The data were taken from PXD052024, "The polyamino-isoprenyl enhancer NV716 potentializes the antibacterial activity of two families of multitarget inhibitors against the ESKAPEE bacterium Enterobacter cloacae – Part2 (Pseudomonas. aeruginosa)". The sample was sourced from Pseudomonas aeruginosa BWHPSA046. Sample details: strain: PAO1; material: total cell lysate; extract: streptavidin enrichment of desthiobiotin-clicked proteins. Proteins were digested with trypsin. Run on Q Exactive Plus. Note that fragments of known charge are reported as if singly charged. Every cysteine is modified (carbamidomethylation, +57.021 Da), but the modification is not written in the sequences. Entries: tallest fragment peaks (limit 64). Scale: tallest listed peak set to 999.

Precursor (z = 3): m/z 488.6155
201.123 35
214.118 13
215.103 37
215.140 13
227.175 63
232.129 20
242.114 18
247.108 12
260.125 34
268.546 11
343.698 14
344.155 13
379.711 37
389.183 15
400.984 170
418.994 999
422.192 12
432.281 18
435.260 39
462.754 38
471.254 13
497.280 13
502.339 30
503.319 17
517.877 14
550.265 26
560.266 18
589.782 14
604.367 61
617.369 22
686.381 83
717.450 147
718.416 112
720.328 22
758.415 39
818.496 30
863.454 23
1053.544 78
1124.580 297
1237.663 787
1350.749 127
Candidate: LLIAEAAERPQPR 0.99
PTMs: none | Elemental formula: C64H110N20O19 | Explained intensity: 39% | Cleavages seen: 6 of 12 | Protein: Ribosomal RNA large subunit methyltransferase G (rlmG, Q9HVH4) | Residues: 175-187 | Species: Pseudomonas aeruginosa | Stretches of unproven order: A6-R9, P10-R13
Fragment annotation:
1237.663  y_11
1124.580  y_10
1350.749  y_12
1053.544  y_9
227.175  b_2
462.754  y_8 2+
497.280  y_4